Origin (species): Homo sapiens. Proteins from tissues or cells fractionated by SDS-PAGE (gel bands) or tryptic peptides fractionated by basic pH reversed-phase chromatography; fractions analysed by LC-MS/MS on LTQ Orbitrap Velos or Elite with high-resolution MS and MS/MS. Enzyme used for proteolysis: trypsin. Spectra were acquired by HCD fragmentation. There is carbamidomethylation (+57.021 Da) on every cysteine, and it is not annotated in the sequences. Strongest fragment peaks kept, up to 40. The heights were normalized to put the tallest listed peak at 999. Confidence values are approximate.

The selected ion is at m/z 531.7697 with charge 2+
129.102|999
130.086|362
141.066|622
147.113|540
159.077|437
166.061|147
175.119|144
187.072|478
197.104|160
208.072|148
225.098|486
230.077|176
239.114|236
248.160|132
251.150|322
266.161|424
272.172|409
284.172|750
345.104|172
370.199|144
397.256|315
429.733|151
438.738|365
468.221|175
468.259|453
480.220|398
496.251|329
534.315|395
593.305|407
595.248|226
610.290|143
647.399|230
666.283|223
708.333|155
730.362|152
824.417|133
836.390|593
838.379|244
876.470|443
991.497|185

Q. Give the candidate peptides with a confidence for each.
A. ADGGDIHIHK (0.99)

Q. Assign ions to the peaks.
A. 129.102 -> y1-H2O; 284.172 -> y2; 147.113 -> y1; 187.072 -> b2; 876.470 -> y8; 159.077 -> a2; 266.161 -> y2-H2O; 534.315 -> y4; 438.738 -> y8++; 130.086 -> y1-NH3; 496.251 -> y9++; 251.150 -> int IH; 397.256 -> y3; 647.399 -> y5; 666.283 -> b7; 991.497 -> y9; 230.077 -> int DGG; 345.104 -> int DGGD; 429.733 -> y8-H2O++

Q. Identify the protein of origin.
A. Uncharacterized protein KIAA0930 (KIAA0930, Q6ICG6), residues 125 to 134.

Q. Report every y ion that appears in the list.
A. y1, y2, y3, y4, y5, y8 and y9.

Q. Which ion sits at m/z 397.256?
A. m/z 397.256 is y3: the last 3 residues (IHK), charge 1+.

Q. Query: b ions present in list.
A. b2 and b7.